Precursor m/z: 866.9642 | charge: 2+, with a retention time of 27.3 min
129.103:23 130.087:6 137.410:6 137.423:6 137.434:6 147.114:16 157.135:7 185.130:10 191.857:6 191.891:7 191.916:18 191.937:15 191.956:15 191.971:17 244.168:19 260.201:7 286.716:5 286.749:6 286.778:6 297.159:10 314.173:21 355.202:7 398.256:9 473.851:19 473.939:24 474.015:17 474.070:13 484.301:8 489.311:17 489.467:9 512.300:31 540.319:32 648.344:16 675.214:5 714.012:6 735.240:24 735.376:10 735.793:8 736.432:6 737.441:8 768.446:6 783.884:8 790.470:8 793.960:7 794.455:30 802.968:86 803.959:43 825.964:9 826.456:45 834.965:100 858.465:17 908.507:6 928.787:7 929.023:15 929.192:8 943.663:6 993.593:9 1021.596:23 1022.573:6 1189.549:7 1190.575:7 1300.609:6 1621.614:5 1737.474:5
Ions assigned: precursor-CH4SO++ (834.97); b4 (512.30); b9 (1021.60); y1-H2O (129.10); y1 (147.11); y6-CH4SO (648.34); a9 (993.59); b3 (398.26); y2 (260.20); b8 (908.51); y1-NH3 (130.09)
Leading candidate: QLRNPPTTIGM[Oxidation]M[Oxidation]TLK
Reliability: 90%
Elemental formula: C73H129N21O23S2; Theoretical neutral mass: 1731.9012 Da; Precursor mass error: +7.3 ppm; Intensity explained: 25%; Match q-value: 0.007; Order not shown by the fragments: Q1-R3, P5-T8, G10-T13

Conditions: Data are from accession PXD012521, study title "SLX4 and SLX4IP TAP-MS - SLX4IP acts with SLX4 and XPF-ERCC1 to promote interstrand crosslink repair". In terms of species, the sample is from Homo sapiens. Recorded for this sample: strain: HEK293T; material: cells; treatment: untreated; extract: tandem affinity purification (streptavidin and S-protein beads). Peptides were produced with trypsin as the protease. MS instrument: Q Exactive | fragmentation: HCD.